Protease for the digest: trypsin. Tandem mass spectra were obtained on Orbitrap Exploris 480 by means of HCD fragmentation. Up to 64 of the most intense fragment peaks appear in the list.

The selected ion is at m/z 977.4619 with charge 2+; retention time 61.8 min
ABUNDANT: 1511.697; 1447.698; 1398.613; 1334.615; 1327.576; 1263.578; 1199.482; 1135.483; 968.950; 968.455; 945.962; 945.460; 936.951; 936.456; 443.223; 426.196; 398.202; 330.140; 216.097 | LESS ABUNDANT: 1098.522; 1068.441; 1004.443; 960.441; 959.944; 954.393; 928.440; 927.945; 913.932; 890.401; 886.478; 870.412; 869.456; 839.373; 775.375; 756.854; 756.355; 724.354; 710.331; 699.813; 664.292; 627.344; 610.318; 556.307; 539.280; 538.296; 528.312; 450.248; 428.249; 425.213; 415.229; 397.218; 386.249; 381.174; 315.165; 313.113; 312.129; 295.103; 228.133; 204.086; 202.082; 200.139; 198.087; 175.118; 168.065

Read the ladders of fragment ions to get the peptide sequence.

Neutral precursor mass: 1952.909 Da, from m/z 977.4619 at charge 2+.

The y ions, taken from the C-terminus, build up from water plus a proton (19.018):
y1 175.118: +156.100 = R
y3 450.248: +275.130 = tentatively F + Q, or K + M(+15.99), order unknown
y5 710.331: +260.083 = tentatively E + M, order unknown
y6 839.373: +129.042 = E
y7 954.393: +115.020 = D
y8 1068.441: +114.048 = N
y9 1199.482: +131.041 = M
y10 1327.576: +128.094 = K
y11 1398.613: +71.037 = A
y12 1511.697: +113.084 = L/I
Remainder from the last y ion to MH+: 442.22 = a stretch of undetermined residues

b ladder, read from the N-terminal end, beginning with a proton (1.007):
b2 216.097: +215.090 = tentatively N + T, or Q + S, order unknown
b3 330.140: +114.043 = N
b4 443.223: +113.083 = L/I
b5 556.307: +113.084 = L/I
b6 627.344: +71.037 = A
b8 886.478: +259.134 = tentatively K + M, order unknown

The steps fix [215.090 Da]NLLAKMNDE[260.083 Da][275.130 Da]R, where a mass stands for residues that they leave open. Leu and Ile weigh the same, so both are written L.

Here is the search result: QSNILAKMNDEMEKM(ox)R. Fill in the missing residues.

215.090 = QS (calculated 215.091)
260.083 = ME (calculated 260.083)
275.130 = KM(ox) (calculated 275.130)
The peptide's calculated mass is 1952.912 Da.

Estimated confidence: 95%
Fragment ions: parent-CH4SO^2+ iso1 945.962 | parent-NH3^2+ 968.950 | parent-CH4SO^2+ 945.460 | y(11)-CH4SO 1334.615 | y(9)-CH4SO 1135.483 | y(10)-CH4SO 1263.578 | b(4) 443.223 | y(9) 1199.482 | b(4)-NH3 426.196 | y(11) 1398.613 | b(3) 330.140 | b(2) 216.097 | y(12)-CH4SO 1447.698 | y(10) 1327.576 | y(12) 1511.697 | parent-H2O^2+ 968.455 | a(4) 415.229 | y(8)-CH4SO 1004.443 | b(3)-NH3 313.113 | y(8) 1068.441 | b(5)-NH3 539.280 | y(1) 175.118 | b(4)-H2O 425.213 | y(6)-CH4SO 775.375 | y(6) 839.373 | int AK 200.139 | b(3)-H2O 312.129 | int SNI 315.165 | y(3) 450.248 | b(5) 556.307 | b(6)-NH3 610.318 | y(3)-CH4SO 386.249 | b(5)-H2O 538.296 | b(6) 627.344 | y(12)^2+ iso1 756.854 | int NI 228.133 | b(2)-H2O 198.087 | y(10)^2+ 664.292 | y(11)^2+ 699.813 | b(8) 886.478 | a(5) 528.312 | y(5) 710.331 | y(12)^2+ 756.355 | y(12)-CH4SO^2+ 724.354 | int SNIL 428.249 | b(8)-NH3 869.456 | b(15)^2+ 890.401 | b(10)-NH3 1098.522 | y(7) 954.393 | int SN 202.082